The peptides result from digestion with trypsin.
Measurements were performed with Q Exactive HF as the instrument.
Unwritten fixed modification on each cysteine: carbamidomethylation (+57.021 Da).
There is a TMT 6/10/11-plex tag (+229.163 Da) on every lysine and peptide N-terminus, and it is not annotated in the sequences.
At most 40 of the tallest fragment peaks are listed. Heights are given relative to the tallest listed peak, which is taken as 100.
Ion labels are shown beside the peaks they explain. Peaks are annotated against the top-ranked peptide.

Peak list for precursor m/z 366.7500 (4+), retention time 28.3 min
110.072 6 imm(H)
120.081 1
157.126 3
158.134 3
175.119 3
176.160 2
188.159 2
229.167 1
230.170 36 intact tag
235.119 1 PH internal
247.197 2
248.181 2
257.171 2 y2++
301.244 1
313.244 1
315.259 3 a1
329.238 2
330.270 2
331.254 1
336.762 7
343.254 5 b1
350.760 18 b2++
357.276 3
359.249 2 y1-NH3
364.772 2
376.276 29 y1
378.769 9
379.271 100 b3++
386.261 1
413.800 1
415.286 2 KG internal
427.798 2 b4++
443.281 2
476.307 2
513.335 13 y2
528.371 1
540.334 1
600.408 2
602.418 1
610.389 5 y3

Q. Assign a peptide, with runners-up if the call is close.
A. LKGPPHK
Confidence: confident, 99%

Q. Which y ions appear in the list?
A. y1, y2 and y3.